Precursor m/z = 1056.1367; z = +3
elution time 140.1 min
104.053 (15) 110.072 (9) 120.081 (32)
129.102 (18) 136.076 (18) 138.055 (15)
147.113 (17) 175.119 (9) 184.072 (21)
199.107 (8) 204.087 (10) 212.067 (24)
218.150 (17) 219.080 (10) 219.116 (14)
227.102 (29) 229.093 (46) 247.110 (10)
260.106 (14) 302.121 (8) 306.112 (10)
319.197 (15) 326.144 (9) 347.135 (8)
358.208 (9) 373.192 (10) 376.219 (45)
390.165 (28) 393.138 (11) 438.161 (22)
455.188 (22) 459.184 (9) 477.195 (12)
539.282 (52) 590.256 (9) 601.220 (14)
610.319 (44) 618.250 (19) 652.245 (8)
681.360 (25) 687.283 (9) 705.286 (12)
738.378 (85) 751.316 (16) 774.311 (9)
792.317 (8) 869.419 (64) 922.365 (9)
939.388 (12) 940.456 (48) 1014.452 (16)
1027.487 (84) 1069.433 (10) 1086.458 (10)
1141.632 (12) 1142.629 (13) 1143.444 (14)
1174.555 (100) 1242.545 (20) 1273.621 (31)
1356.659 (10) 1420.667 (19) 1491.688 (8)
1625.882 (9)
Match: NNPEYSSFFGVMGASSAM(ox)VFSAMGAAYGTAK
ID confidence: 0.95
PTMs: oxidation on M18 | Calculated monoisotopic mass: 3165.3882 Da | Precursor error: +0.0 ppm | Explained intensity: 85% | Backbone bonds with an ion: 24 of 30 | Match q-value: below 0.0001 | Precursor neutral mass: 3165.388 Da | Stretches of unproven order: G10-V11, M12-S16
Annotated peaks: 104.053 = imm(M); 120.081 = imm(F); 129.102 = y1-H2O; 136.076 = imm(Y); 147.113 = y1; 199.107 = internal PE-CO; 212.067 = b2-NH3; 218.150 = y2; 219.080 = internal AM(ox); 219.116 = internal M(ox)V-CO; 227.102 = internal PE; 229.093 = b2; 247.110 = internal M(ox)V; 260.106 = internal MGA; 306.112 = internal SAM(ox); 319.197 = y3; 326.144 = b3; 358.208 = y4-H2O; 376.219 = y4; 390.165 = internal PEY; 438.161 = b4-NH3; 455.188 = b4; 477.195 = internal PEYS; 539.282 = y5; 590.256 = a5; 601.220 = b5-NH3; 610.319 = y6; 618.250 = b5; 681.360 = y7; 705.286 = b6; 738.378 = y8; 774.311 = b7-H2O; 792.317 = b7; 869.419 = y9; 922.365 = b8-NH3; 939.388 = b8; 940.456 = y10; 1027.487 = y11; 1069.433 = b9-NH3; 1086.458 = b9; 1174.555 = y12; 1242.545 = b11; 1273.621 = y13; 1356.659 = y14-CH4SO; 1420.667 = y14; 1491.688 = y15

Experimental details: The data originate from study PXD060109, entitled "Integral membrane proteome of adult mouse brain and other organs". The sample was taken from Mus musculus. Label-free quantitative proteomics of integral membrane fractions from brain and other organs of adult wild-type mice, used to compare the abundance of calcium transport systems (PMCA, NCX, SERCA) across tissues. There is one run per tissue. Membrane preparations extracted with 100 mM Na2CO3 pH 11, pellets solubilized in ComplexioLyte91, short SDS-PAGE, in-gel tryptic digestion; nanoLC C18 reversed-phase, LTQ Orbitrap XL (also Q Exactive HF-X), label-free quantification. Digestion was done with trypsin.